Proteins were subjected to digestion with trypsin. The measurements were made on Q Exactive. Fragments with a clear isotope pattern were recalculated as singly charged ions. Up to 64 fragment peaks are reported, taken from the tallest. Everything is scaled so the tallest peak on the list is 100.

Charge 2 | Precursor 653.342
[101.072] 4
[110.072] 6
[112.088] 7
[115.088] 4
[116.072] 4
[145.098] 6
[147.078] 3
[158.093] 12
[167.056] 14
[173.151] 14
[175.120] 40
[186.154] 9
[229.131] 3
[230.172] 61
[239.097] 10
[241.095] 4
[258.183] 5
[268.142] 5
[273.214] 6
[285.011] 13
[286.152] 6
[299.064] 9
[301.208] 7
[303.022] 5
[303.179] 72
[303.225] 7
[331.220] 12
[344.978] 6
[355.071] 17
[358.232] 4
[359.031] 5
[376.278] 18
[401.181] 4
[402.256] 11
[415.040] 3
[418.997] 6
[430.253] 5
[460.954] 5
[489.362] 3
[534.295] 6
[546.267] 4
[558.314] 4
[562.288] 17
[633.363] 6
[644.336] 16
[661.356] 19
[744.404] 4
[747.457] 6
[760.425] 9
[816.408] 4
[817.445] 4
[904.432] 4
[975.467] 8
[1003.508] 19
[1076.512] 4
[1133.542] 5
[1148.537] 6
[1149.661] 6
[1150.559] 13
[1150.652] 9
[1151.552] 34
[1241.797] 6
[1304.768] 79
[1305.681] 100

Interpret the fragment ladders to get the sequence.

For the precursor at m/z 653.342 in charge state 2+, the neutral mass is 1304.669 Da.

Reading from the C-terminal end, the y series starts at water plus a proton (19.018):
y1 175.120: +156.102 = R
y? 303.179: +128.059 = possibly Q, or A + G (order not shown)
y? 546.267: +243.088 = possibly D + Q, or E + N, or G + W (order not shown)
y? 744.404: +198.137 = tentatively V + V
y? 904.432: +160.028 = C(+57.02)
y? 975.467: +71.035 = A
From the last y ion to the intact peptide (MH+): 330.21 = T with the terminal +229.16

b ions: N-terminus first, starting mass one proton (1.007):
b1 331.220: +330.213 = T with the terminal +229.16
b2 402.256: +71.036 = A
b3 562.288: +160.032 = C(+57.02)
b4 661.356: +99.068 = V
b5 760.425: +99.069 = V
b6 817.445: +57.020 = G
b? 1003.508: +186.063 = possibly W, or A + D, or E + G (order not shown)
MH+ - H2O - last b ion: 284.16 = possibly Q + R (order not shown)

Together the steps give [TMT6plex]-TAC[Carbamidomethyl]VVG[gap 186.063][gap 128.059]R, with each open stretch written as its mass.

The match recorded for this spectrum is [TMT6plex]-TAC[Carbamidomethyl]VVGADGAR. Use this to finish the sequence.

AD weighs 186.064, for the gap of 186.063.
GA weighs 128.059, for the gap of 128.059.
The whole peptide comes to 1304.671 Da, against 1304.669 measured.

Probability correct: 99%
Fragment matches: y1 (175.120), y3 (303.179), y6 (546.267), y8 (744.404), y9 (904.432), y10 (975.467), b1 (331.220), b2 (402.256), b3 (562.288), b4 (661.356), b5 (760.425), b6 (817.445), b8 (1003.508), y1-NH3 (158.093), y2-NH3 (229.131), y3-NH3 (286.152), y4-NH3 (401.181), a1 (303.225), a3 (534.295), a4 (633.363), precursor-H2O++ (644.336), precursor (1305.681), imm. R-NH3 (112.088), tag ion (230.172)